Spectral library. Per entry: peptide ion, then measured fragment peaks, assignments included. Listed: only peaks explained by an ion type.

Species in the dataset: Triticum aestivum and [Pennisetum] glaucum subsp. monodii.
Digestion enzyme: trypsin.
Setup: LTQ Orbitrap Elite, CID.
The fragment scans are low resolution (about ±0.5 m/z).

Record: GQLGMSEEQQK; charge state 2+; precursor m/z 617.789
    [186.1,10] b(2)
    [299.3,10] b(3)
    [403.3,9] y(3)
    [487.3,13] b(5)
    [525.5,50] y(9)^2
    [532.4,21] y(4)
    [574.4,100] b(6)
    [575.4,33] b(6) isotope
    [661.4,15] y(5)
    [748.4,54] y(6)
    [879.5,10] y(7)
    [936.4,70] y(8)
    [960.5,11] b(9)
    [1049.6,30] y(9)
    [1050.8,24] y(9) isotope
Certainty: high

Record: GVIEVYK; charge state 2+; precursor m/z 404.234
    [129.0,14] a(2) or y(1)-H2O
    [147.0,2] y(1)
    [157.0,18] b(2)
    [270.2,4] b(3)
    [310.2,5] y(2)
    [326.3,37] y(5)^2
    [409.4,3] y(3)
    [498.4,2] b(5)
    [538.4,26] y(4)
    [539.5,6] y(4) isotope
    [651.5,100] y(5)
    [652.5,26] y(5) isotope
    [661.4,2] b(6)
Certainty: high

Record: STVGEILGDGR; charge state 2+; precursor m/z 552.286
    [232.0,27] y(2)
    [347.1,19] y(3)
    [404.2,100] y(4)
    [405.2,15] y(4) isotope
    [456.2,21] b(5)-H2O
    [458.7,58] y(9)^2
    [474.3,9] b(5)
    [517.3,86] y(5)
    [518.5,23] y(5) isotope
    [569.3,19] b(6)-H2O
    [587.4,23] b(6)
    [630.4,64] y(6)
    [631.3,29] y(6) isotope
    [700.4,34] b(7)
    [701.4,10] b(7) isotope
    [759.5,24] y(7)
    [816.4,62] y(8)
Certainty: high

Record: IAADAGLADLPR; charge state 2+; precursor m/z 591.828
    [256.3,10] b(3)
    [272.2,22] y(2)
    [371.2,10] b(4)
    [385.3,66] y(3)
    [386.3,11] y(3) isotope
    [442.3,18] b(5)
    [499.4,36] b(6)
    [500.3,70] y(4)
    [683.4,21] b(8)
    [684.5,49] y(6)
    [685.7,19] y(6) isotope
    [741.5,100] y(7)
    [742.6,28] y(7) isotope
    [798.4,15] b(9)
    [812.5,34] y(8)
    [927.5,16] y(9)
    [998.6,46] y(10)
    [999.6,22] y(10) isotope
Certainty: high

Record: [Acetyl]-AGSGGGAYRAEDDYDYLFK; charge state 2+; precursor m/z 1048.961
    [294.3,8] y(2)
    [407.4,14] y(3)
    [570.4,30] y(4)
    [819.6,14] b(9)
    [848.6,54] y(6)
    [849.8,11] y(6) isotope
    [872.7,8] b(10)-H2O
    [963.6,37] y(7)
    [964.7,10] y(7) isotope
    [1019.6,41] b(11)
    [1020.8,10] b(11) isotope
    [1078.7,12] y(8)
    [1134.5,42] b(12)
    [1249.7,63] b(13)
    [1250.7,41] b(13) isotope
    [1412.7,8] b(14)
    [1527.7,100] b(15)
    [1528.7,50] b(15) isotope
    [1690.7,13] b(16)
    [1803.7,22] b(17)
    [1950.8,14] b(18)
    [1951.8,11] b(18) isotope
Certainty: high

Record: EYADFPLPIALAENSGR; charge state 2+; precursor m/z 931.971
    [461.2,13] b(4)-H2O
    [479.2,5] b(4)
    [562.3,8] y(5)
    [598.4,4] a(5)
    [608.2,9] b(5)-H2O
    [626.3,13] b(5)
    [627.4,7] b(5) isotope
    [633.4,21] y(6)
    [634.3,3] y(6) isotope
    [693.2,9] y(13)^2
    [705.5,5] b(6)-H2O
    [746.5,15] y(7)
    [747.4,4] y(7) isotope
    [817.4,21] y(8)
    [836.4,11] b(7)
    [837.5,5] b(7) isotope
    [1027.7,77] y(10)
    [1028.6,49] y(10) isotope
    [1140.7,7] y(11)
    [1141.7,4] y(11) isotope
    [1230.8,8] b(11)
    [1237.8,100] y(12)
    [1238.8,48] y(12) isotope
    [1384.9,10] y(13)
    [1386.0,6] y(13) isotope
    [1500.0,4] y(14)
Certainty: high